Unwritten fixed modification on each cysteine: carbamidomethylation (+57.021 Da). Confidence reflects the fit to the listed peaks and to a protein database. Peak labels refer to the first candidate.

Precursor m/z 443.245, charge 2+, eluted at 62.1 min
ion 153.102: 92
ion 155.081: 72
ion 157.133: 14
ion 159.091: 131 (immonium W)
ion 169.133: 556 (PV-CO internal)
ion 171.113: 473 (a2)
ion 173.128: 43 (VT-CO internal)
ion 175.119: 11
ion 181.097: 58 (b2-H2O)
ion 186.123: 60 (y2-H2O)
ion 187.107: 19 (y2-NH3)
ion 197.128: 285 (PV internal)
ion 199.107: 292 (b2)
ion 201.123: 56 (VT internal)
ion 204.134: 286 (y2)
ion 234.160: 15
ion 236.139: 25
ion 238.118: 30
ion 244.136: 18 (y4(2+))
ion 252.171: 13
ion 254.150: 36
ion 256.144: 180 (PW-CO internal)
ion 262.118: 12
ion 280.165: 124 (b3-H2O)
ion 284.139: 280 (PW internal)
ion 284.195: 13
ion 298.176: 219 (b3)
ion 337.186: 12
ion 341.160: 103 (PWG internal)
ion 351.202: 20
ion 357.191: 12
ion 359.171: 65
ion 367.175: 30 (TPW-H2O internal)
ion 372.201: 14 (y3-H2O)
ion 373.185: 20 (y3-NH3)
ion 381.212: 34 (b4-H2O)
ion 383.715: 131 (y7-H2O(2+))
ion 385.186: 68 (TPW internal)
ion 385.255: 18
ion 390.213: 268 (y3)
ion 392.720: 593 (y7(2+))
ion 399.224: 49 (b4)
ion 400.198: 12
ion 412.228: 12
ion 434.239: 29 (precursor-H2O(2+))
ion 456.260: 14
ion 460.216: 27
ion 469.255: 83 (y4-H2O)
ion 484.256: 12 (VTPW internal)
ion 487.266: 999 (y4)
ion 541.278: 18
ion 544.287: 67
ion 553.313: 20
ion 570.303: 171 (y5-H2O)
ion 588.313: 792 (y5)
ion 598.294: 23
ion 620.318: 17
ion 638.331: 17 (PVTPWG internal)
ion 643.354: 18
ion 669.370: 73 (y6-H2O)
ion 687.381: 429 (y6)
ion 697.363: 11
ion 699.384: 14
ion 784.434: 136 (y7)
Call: TPVTPWGK (prob. 99%)
Chemical formula: C42H64N10O11
Calculated monoisotopic mass: 884.4756 Da
Matched intensity: 91%
Backbone bonds with an ion: 6 of 7
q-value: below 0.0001
Protein match: Large ribosomal subunit protein uL2 (rplB, Q5LW59)
Position in protein: 244-251
Precursor neutral mass: 884.475 Da

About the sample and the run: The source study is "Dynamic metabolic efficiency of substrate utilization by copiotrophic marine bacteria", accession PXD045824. Organisms in this study: Alteromonas macleodii and Ruegeria pomeroyi DSS-3. The sample: strain: DSS-3; material: cells; medium: acetate. Peptides were generated by digestion with trypsin. Spectra from Orbitrap Fusion.